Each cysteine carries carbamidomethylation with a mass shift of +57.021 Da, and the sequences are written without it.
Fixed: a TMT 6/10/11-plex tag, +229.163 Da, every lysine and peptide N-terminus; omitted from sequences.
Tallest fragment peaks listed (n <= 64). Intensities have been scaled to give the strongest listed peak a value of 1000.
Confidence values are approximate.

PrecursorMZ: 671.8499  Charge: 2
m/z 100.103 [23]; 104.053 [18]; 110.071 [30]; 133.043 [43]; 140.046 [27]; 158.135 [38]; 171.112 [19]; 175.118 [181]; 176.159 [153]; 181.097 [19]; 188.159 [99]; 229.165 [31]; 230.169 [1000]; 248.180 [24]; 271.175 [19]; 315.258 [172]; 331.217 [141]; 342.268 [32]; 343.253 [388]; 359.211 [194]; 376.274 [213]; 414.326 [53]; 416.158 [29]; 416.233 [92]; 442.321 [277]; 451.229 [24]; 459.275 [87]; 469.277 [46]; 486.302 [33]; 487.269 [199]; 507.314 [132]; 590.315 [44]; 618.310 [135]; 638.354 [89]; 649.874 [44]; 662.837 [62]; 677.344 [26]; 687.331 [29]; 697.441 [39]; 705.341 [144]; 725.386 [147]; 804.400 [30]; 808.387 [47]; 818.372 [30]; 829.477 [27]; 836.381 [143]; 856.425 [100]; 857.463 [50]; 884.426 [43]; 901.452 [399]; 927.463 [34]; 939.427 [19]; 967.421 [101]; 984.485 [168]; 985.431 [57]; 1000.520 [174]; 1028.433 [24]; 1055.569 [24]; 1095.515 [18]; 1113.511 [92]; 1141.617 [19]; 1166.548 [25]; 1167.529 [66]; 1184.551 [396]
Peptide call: EGAMSMMK
Confidence: 99%
Lower-ranked matches: nothing close
PTMs: only the fixed ones
Matched intensity: 51%
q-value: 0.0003
Taxon: Nematostella vectensis
Annotated peaks:
  376.274 y1
  507.314 y2
  638.354 y3
  725.386 y4
  856.425 y5
  927.463 y6
  984.485 y7
  359.211 b1
  416.233 b2
  487.269 b3
  618.310 b4
  705.341 b5
  836.381 b6
  967.421 b7
  687.331 b5-H2O
  818.372 b6-H2O
  331.217 a1
  459.275 a3
  590.315 a4
  677.344 a5
  808.387 a6
  939.427 a7
  662.837 precursor-H2O^2
  104.053 immonium M
  230.169 whole tag

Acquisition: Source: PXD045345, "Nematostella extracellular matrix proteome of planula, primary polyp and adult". In terms of species, the sample is from Nematostella vectensis. The protease used was trypsin. Recorded on Q Exactive.